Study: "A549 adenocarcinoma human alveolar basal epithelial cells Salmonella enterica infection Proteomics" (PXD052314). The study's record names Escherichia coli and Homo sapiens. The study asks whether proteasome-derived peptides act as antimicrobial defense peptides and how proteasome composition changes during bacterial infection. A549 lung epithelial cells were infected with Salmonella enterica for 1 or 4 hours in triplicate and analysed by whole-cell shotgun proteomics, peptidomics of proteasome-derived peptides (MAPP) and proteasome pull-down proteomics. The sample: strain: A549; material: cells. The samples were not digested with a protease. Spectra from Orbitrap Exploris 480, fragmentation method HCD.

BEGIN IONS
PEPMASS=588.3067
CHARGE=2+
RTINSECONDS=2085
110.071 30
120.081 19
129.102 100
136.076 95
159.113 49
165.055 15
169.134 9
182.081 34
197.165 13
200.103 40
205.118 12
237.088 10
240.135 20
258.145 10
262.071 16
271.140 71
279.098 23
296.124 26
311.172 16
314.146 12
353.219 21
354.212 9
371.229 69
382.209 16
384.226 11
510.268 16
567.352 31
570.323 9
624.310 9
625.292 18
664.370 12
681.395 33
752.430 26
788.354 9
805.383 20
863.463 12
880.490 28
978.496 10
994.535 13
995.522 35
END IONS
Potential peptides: {"KELPVNAQNY": 0.99}
Elemental formula: C52H82N14O17
Error: +0.5 ppm
Intensity explained: 58%
Protein match: Adenylosuccinate synthetase isozyme 2 (ADSS2, P30520)
Residues: 419-428
Organism: Homo sapiens
Neutral mass: 1174.599 Da
Residues whose order the peaks leave open: K1-E2, P4-V5
Explained peaks:
y(1)+	182.081
y(2)+	296.124
y(7)+	805.383
b(2)+	258.145
b(3)+	371.229
b(5)+	567.352
b(6)+	681.395
b(7)+	752.430
b(8)+	880.490
b(9)+	994.535
y(2)-NH3+	279.098
y(7)-NH3+	788.354
b(2)-H2O+	240.135
b(3)-H2O+	353.219
b(6)-NH3+	664.370
b(8)-NH3+	863.463
internal AQ	200.103
internal PVN	311.172
internal NAQ	314.146
internal PVNA	382.209
internal PVNAQ	510.268
internal PVNAQN	624.310
Y immonium	136.076